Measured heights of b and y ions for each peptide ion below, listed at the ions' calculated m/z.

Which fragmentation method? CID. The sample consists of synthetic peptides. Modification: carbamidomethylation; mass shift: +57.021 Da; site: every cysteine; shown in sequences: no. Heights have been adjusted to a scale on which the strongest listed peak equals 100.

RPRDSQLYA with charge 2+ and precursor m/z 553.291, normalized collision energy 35
508.767 : 100 "b8(2+)"
525.289 : 87 "b4"
427.236 : 49 "b7(2+)"
263.148 : 31 "b4(2+)"
254.161 : 26 "b2"
852.421 : 19 "y7"
370.694 : 18 "b6(2+)"
949.474 : 16 "y8"
581.293 : 15 "y5"
253.118 : 15 "y2"
410.262 : 8 "b3"
853.464 : 7 "b7"
366.202 : 7 "y3"
426.714 : 4 "y7(2+)"
475.241 : 4 "y8(2+)"
306.664 : 3 "b5(2+)"
740.380 : 2 "b6"
612.321 : 2 "b5"
494.261 : 1 "y4"
696.320 : 1 "y6"

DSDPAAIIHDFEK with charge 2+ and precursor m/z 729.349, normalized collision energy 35
570.806 : 100 "y10(2+)"
788.394 : 34 "y6"
901.478 : 22 "y7"
675.310 : 15 "y5"
972.515 : 14 "y8"
671.836 : 13 "y12(2+)"
670.304 : 12 "b7"
1140.605 : 9 "y10"
557.220 : 8 "b6"
538.251 : 7 "y4"
628.320 : 7 "y11(2+)"
783.388 : 5 "b8"
423.224 : 5 "y3"
1043.552 : 5 "y9"
486.183 : 5 "b5"
486.761 : 5 "y8(2+)"
920.447 : 4 "b9"
1311.585 : 4 "b12"
1035.474 : 4 "b10"
522.280 : 2 "y9(2+)"
1182.543 : 1 "b11"
415.146 : 1 "b4"
1255.632 : 1 "y11"
318.093 : 1 "b3"
656.296 : 1 "b12(2+)"
451.243 : 1 "y7(2+)"
276.155 : 1 "y2"
394.701 : 1 "y6(2+)"
518.241 : 1 "b10(2+)"
1342.664 : 1 "y12"

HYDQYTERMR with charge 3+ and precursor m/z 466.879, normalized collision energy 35
631.285 : 100 "y9(2+)"
549.753 : 47 "y8(2+)"
492.240 : 31 "y7(2+)"
301.130 : 10 "b2"
428.211 : 9 "y6(2+)"
416.156 : 7 "b3"
692.351 : 4 "y5"
547.239 : 3 "b8(2+)"
544.215 : 3 "b4"
175.119 : 2 "y1"
707.278 : 2 "b5"
231.634 : 2 "y3(2+)"
612.759 : 2 "b9(2+)"
462.261 : 1 "y3"
306.159 : 1 "y2"
937.369 : 1 "b7"
354.143 : 1 "b5(2+)"
346.679 : 1 "y5(2+)"
404.667 : 1 "b6(2+)"
296.155 : 1 "y4(2+)"
808.326 : 1 "b6"
855.414 : 1 "y6"
469.188 : 1 "b7(2+)"
1098.500 : 1 "y8"
151.068 : 1 "b2(2+)"

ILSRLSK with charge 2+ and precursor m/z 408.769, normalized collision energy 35
590.362 : 100 "y5"
703.446 : 25 "y6"
352.227 : 25 "y6(2+)"
670.425 : 15 "b6"
227.175 : 14 "b2"
583.393 : 5 "b5"
147.113 : 4 "y1"
470.309 : 4 "b4"
234.145 : 3 "y2"
295.685 : 3 "y5(2+)"
347.229 : 2 "y3"
503.330 : 2 "y4"
314.207 : 1 "b3"
335.716 : 1 "b6(2+)"
292.200 : 1 "b5(2+)"
252.169 : 1 "y4(2+)"

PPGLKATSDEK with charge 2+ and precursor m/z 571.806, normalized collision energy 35
867.457 : 100 "b9"
523.280 : 64 "y10(2+)"
276.155 : 35 "y2"
474.753 : 22 "y9(2+)"
996.500 : 12 "b10"
650.299 : 8 "y6"
948.500 : 8 "y9"
1045.552 : 7 "y10"
493.313 : 7 "b5"
778.394 : 6 "y7"
365.218 : 4 "b4"
665.398 : 3 "b7"
434.232 : 2 "b9(2+)"
389.701 : 2 "y7(2+)"
564.350 : 2 "b6"
391.182 : 2 "y3"
498.753 : 2 "b10(2+)"
752.430 : 2 "b8"
579.262 : 2 "y5"
478.214 : 2 "y4"
195.113 : 2 "b2"
891.478 : 1 "y8"
446.243 : 1 "y8(2+)"
290.135 : 1 "y5(2+)"
252.134 : 1 "b3"

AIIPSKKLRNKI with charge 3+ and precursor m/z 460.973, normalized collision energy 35
542.353 : 100 "y9(2+)"
598.896 : 77 "y10(2+)"
185.128 : 8 "b2"
298.213 : 3 "b3"
625.409 : 2 "b11(2+)"
655.438 : 2 "y11(2+)"
493.827 : 2 "y8(2+)"
426.289 : 1 "b8(2+)"
395.265 : 1 "b4"
530.341 : 1 "y4"
643.425 : 1 "y5"
771.520 : 1 "y6"
450.311 : 1 "y7(2+)"
386.264 : 1 "y6(2+)"
374.240 : 1 "y3"
561.361 : 1 "b10(2+)"
322.216 : 1 "y5(2+)"
260.197 : 1 "y2"
738.487 : 1 "b7"
504.340 : 1 "b9(2+)"
369.747 : 1 "b7(2+)"
986.647 : 1 "y8"
899.615 : 1 "y7"
482.297 : 1 "b5"
851.571 : 1 "b8"
132.102 : 1 "y1"
610.392 : 1 "b6"
1083.700 : 1 "y9"
1007.672 : 1 "b9"

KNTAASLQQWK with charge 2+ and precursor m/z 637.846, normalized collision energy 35
1146.590 : 100 "y10"
860.462 : 58 "y7"
1032.547 : 56 "y9"
789.425 : 53 "y6"
931.500 : 39 "y8"
942.500 : 26 "b9"
1128.580 : 23 "b10"
564.793 : 16 "b10(2+)"
702.393 : 16 "y5"
589.309 : 16 "y4"
333.192 : 15 "y2"
814.442 : 14 "b8"
486.267 : 12 "b5"
686.383 : 11 "b7"
243.145 : 11 "b2"
573.299 : 10 "b6"
461.251 : 8 "y3"
415.230 : 5 "b4"
344.193 : 3 "b3"
287.153 : 3 "b6(2+)"
471.754 : 2 "b9(2+)"
407.725 : 1 "b8(2+)"
466.253 : 1 "y8(2+)"
430.735 : 1 "y7(2+)"
395.216 : 1 "y6(2+)"

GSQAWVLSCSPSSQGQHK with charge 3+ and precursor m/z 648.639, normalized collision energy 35
800.880 : 100 "y14(2+)"
707.841 : 78 "y13(2+)"
836.399 : 61 "y15(2+)"
601.765 : 46 "y11(2+)"
658.307 : 34 "y12(2+)"
530.236 : 19 "b5"
629.304 : 16 "b6"
558.249 : 16 "y10(2+)"
344.156 : 13 "b4"
742.388 : 12 "b7"
900.428 : 12 "y16(2+)"
478.233 : 6 "y9(2+)"
273.119 : 5 "b3"
829.420 : 5 "b8"
868.427 : 4 "y8"
434.717 : 4 "y8(2+)"
469.252 : 2 "y4"
955.459 : 2 "y9"
771.374 : 2 "y7"
899.402 : 2 "b17(2+)"
342.675 : 1 "y6(2+)"
684.342 : 1 "y6"
1076.483 : 1 "b10"
597.310 : 1 "y5"
989.451 : 1 "b9"
412.230 : 1 "y3"
299.159 : 1 "y5(2+)"
284.172 : 1 "y2"
386.191 : 1 "y7(2+)"
235.130 : 1 "y4(2+)"
1115.490 : 1 "y10"
1202.522 : 1 "y11"
1260.568 : 1 "b12"
1173.536 : 1 "b11"
206.619 : 1 "y3(2+)"

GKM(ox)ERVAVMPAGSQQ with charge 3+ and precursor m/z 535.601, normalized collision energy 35
729.863 : 100 "b14(2+)"
665.834 : 17 "b13(2+)"
509.762 : 10 "b9(2+)"
622.318 : 10 "b12(2+)"
593.807 : 7 "b11(2+)"
444.242 : 7 "b8(2+)"
587.278 : 4 "y6"
718.319 : 2 "y7"
275.135 : 1 "y2"
362.167 : 1 "y3"
419.188 : 1 "y4"
1018.517 : 1 "b9"
462.202 : 1 "b4"
572.301 : 1 "y11(2+)"
394.708 : 1 "b7(2+)"
887.477 : 1 "b8"
558.289 : 1 "b10(2+)"
888.424 : 1 "y9"
359.189 : 1 "b6(2+)"
618.303 : 1 "b5"
717.371 : 1 "b6"
710.340 : 1 "y13(2+)"
309.655 : 1 "b5(2+)"
817.387 : 1 "y8"
186.124 : 1 "b2"
333.159 : 1 "b3"
788.408 : 1 "b7"

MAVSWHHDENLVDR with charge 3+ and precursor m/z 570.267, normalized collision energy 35
753.858 : 100 "y12(2+)"
704.324 : 68 "y11(2+)"
789.376 : 55 "y13(2+)"
660.793 : 17 "b11(2+)"
660.808 : 17 "y10(2+)"
499.239 : 10 "y8(2+)"
767.841 : 9 "b13(2+)"
203.085 : 9 "b2"
745.384 : 8 "y6"
175.119 : 7 "y1"
547.230 : 7 "b9(2+)"
302.153 : 5 "b3"
860.411 : 5 "y7"
389.185 : 4 "b4"
389.214 : 4 "y3"
604.251 : 4 "b10(2+)"
997.470 : 4 "y8"
616.341 : 3 "y5"
502.298 : 3 "y4"
712.324 : 2 "b6"
710.327 : 2 "b12(2+)"
482.708 : 2 "b8(2+)"
425.195 : 1 "b7(2+)"
290.146 : 1 "y2"
1134.529 : 1 "y9"
849.382 : 1 "b7"
964.409 : 1 "b8"
373.196 : 1 "y6(2+)"
575.265 : 1 "b5"
1093.452 : 1 "b9"
195.111 : 1 "y3(2+)"
308.674 : 1 "y5(2+)"
567.768 : 1 "y9(2+)"
1207.495 : 1 "b10"

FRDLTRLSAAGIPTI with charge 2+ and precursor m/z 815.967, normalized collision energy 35
1212.731 : 100 "y12"
594.828 : 83 "b11(2+)"
651.370 : 81 "b12(2+)"
419.204 : 70 "b3"
330.202 : 60 "y3"
750.420 : 56 "b14(2+)"
1327.758 : 50 "y13"
729.414 : 39 "y8"
742.433 : 27 "y14(2+)"
566.317 : 24 "b10(2+)"
1301.732 : 23 "b12"
699.896 : 22 "b13(2+)"
304.177 : 22 "b2"
1099.647 : 20 "y11"
789.437 : 15 "b6"
998.599 : 15 "y10"
1188.648 : 11 "b11"
530.799 : 11 "b9(2+)"
642.382 : 10 "y7"
495.280 : 9 "b8(2+)"
532.288 : 8 "b4"
633.336 : 7 "b5"
902.521 : 6 "b7"
550.327 : 4 "y11(2+)"
842.498 : 4 "y9"
443.286 : 4 "y4"
571.345 : 3 "y6"
451.764 : 3 "b7(2+)"
1131.627 : 3 "b10"
499.803 : 3 "y10(2+)"
1060.590 : 3 "b9"
233.150 : 2 "y2"
500.308 : 2 "y5"
989.553 : 1 "b8"
1499.833 : 1 "b14"
1483.859 : 1 "y14"